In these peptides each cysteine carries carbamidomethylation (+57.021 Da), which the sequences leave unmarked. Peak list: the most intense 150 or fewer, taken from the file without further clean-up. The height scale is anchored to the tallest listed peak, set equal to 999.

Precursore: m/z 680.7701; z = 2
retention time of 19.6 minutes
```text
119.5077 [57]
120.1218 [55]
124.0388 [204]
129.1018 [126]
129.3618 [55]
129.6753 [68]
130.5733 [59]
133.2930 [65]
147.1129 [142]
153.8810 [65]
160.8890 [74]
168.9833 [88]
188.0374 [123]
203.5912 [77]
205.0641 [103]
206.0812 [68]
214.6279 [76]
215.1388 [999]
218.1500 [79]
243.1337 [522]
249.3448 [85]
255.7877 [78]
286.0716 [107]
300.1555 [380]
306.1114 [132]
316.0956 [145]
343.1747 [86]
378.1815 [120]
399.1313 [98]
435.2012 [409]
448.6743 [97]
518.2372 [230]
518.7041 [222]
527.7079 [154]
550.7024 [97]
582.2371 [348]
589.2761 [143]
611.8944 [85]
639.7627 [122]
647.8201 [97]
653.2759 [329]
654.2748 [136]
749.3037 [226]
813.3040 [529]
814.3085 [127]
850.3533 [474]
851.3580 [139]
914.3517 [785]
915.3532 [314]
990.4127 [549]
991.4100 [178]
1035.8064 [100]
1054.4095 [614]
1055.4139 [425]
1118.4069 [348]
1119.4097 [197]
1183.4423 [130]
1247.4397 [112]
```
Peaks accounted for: 147.1129 y1 | 218.1500 y2 | 378.1815 y3 | 435.2012 y4 | 582.2371 y5 | 653.2759 y6 | 813.3040 y7 | 914.3517 y8 | 1118.4069 y10 | 243.1337 b2 | 300.1555 b3 | 129.1018 y1-H2O | 518.2372 y5-CH4SO | 589.2761 y6-CH4SO | 749.3037 y7-CH4SO | 850.3533 y8-CH4SO | 448.6743 y8-H2O 2+ | 1054.4095 y10-CH4SO | 550.7024 y10-H2O 2+ | 215.1388 a2 | 205.0641 internal-GM[+15.9949] | 306.1114 internal-GM[+15.9949]T | 654.2748 y6 isotope | 814.3085 y7 isotope | 851.3580 y8-CH4SO isotope | 915.3532 y8 isotope | 1055.4139 y10-CH4SO isotope | 1119.4097 y10 isotope
Best match: IEGM[+15.9949]TCAM[+15.9949]GCAK
Confidence: 0.99
Modifications: oxidation on M4 and oxidation on M8
Molecular formula: C51H89N15O20S4
Calculated mass: 1359.5291 Da
Mass error: -2.5 ppm
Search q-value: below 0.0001
From protein: Heavy metal transport/detoxification protein (Fjoh_1541, A5FJP1)
Position in protein: 56-67
Protein's organism: Flavobacterium johnsoniae

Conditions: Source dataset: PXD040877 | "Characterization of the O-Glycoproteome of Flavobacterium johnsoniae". The biological source of the sample is Flavobacterium johnsoniae UW101. Sample conditions: strain: UW101; extract: SDS-PAGE gel bands, trypsin digest. The proteins had been digested by trypsin. Acquisition was done on Orbitrap Fusion Lumos.